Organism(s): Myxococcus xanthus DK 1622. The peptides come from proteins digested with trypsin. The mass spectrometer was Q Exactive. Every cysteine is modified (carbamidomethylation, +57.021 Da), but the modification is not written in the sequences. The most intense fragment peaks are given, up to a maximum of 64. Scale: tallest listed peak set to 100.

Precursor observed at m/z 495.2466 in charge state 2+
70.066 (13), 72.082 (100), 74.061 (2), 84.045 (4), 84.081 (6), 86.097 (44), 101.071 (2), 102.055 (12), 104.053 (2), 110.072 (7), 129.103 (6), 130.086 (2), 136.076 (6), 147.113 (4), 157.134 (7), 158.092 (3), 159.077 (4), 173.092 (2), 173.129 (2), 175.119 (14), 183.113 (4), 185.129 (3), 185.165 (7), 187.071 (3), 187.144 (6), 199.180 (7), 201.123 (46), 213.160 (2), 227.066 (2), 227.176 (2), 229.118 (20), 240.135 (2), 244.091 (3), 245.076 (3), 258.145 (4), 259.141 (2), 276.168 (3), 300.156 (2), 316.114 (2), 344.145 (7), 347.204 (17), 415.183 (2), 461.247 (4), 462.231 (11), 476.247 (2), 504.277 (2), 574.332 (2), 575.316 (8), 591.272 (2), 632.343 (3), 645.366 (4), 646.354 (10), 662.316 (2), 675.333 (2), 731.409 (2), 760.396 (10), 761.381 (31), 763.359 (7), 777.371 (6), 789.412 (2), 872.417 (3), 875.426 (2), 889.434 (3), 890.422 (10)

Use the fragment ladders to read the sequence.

Precursor (2+) at m/z 495.2466: neutral mass 988.479 Da.

Stepping through the y ions from the C-terminus, beginning from water plus a proton (19.018):
y1 175.119: +156.101 = R
y2 276.168: +101.049 = T
y3 347.204: +71.036 = A
y4 462.231: +115.027 = a mass that would fit D
y5 575.316: +113.085 = L/I
y6 646.354: +71.038 = A
y7 761.381: +115.027 = D
y8 890.422: +129.041 = E
The last y ion falls 99.06 short of MH+, which corresponds to V

b series, N-terminal end first, starting from the mass of a proton (1.007):
b2 229.118: +228.111 = a gap (could be D + L/I, or E + V, or M + P, in either order)
b3 344.145: +115.027 = D
b4 415.183: +71.038 = A

From these steps alone: VEDAL[115.027]ATR. Mass does not tell L from I, so L stands for either.

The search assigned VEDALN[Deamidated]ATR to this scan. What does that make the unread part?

The gap of 115.027 is N[Deamidated], calculated 115.027.
Whole peptide: calculated 988.483 Da, measured 988.479.

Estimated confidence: 99%
Fragment matches: [(72.082, "imm. V"), (74.061, "imm. T"), (84.045, "imm. E-H2O"), (86.097, "imm. L/I"), (102.055, "imm. E"), (157.134, "int. AL-CO"), (158.092, "y1-NH3"), (159.077, "int. DA-CO"), (173.092, "int. AT"), (175.119, "y1"), (185.129, "int. AL"), (187.071, "int. DA"), (201.123, "a2"), (227.066, "int. ED-H2O"), (229.118, "b2"), (245.076, "int. ED"), (259.141, "y2-NH3"), (276.168, "y2"), (300.156, "int. DAL"), (316.114, "int. EDA"), (344.145, "b3"), (347.204, "y3"), (415.183, "b4"), (462.231, "y4"), (575.316, "y5"), (646.354, "y6"), (761.381, "y7"), (872.417, "y8-H2O"), (890.422, "y8")]